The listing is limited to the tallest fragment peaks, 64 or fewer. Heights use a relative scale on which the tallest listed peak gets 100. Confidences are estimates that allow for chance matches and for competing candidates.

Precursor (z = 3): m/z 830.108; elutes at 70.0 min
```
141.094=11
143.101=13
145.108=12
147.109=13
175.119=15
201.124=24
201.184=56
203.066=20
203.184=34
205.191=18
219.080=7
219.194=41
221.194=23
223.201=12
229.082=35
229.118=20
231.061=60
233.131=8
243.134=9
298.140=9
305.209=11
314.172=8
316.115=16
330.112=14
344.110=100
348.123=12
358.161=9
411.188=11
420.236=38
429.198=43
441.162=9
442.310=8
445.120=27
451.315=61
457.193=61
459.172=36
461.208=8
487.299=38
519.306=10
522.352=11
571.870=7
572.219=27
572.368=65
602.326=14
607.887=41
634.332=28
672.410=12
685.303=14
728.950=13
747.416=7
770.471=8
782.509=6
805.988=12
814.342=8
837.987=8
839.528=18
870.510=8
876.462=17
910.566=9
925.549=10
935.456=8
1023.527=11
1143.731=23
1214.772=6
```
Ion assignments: 451.315 is y1, 442.310 is y2 2+, 1143.731 is y4, 572.368 is y4 2+, 1214.772 is y5, 607.887 is y5 2+, 672.410 is y6 2+, 728.950 is y7 2+, 837.987 is y9 2+, 229.082 is b2, 344.110 is b3, 457.193 is b4, 572.219 is b5, 685.303 is b6, 814.342 is b7, 805.988 is y9-CH4SO 2+, 316.115 is a3, 429.198 is a4, 298.140 is EAP internal, 314.172 is IEA internal, 330.112 is EAM[+15.9949]-H2O internal, 348.123 is EAM[+15.9949] internal, 358.161 is DIE internal, 459.172 is DDID internal, 461.208 is IEAM[+15.9949] internal, 305.209 is whole tag
Matches: {"[+42.0106]-ADDIDIEAM[+15.9949]LEAPYK[+304.2054]K[+304.2054]": "99%"}
Modified residues: acetylation on the N-terminus, oxidation on M9, an iTRAQ 8-plex tag on K15 and an iTRAQ 8-plex tag on K16
Formula: C96[13C]14H178N24[15N]2O36S
Calculated monoisotopic mass: 2487.3028 Da
Explained intensity: 49%
Bonds covered: 12 of 15

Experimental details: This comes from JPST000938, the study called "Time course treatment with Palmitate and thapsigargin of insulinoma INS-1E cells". Origin (species): Rattus rattus. The sample: material: INS-1E insulinoma cells; strain: INS-1E. Proteins were proteolysed with trypsin. Spectra were recorded on LTQ Orbitrap Velos using HCD fragmentation.